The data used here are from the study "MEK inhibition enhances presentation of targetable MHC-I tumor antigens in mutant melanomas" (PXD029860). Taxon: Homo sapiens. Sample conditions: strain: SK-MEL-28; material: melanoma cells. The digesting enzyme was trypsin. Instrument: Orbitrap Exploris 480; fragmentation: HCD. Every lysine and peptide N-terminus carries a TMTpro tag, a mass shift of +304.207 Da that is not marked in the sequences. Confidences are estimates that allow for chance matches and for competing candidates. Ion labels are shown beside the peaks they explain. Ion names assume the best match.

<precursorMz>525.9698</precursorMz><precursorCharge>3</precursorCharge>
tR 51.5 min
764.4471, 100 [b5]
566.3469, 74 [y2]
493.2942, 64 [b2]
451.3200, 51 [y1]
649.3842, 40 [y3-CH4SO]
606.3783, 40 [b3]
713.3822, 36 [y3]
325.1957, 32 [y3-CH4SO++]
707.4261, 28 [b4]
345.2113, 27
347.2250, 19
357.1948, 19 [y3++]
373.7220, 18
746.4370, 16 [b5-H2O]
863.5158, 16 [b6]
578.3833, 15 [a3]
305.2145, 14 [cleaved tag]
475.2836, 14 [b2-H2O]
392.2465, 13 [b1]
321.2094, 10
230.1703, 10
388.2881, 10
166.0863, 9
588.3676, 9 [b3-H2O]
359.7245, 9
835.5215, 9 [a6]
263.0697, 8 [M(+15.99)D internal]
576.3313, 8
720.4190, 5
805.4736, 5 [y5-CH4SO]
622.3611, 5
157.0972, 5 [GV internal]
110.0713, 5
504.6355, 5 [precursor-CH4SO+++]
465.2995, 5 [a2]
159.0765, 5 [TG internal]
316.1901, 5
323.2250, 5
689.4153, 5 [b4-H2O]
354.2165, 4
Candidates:
- STITGVM(+15.99)DK	99%
Formula: C55[13C]14H120N12[15N]4O22S; Cleavages seen: 8 of 8; Observed mass: 1574.888 Da; Termini: one end was not made by the enzyme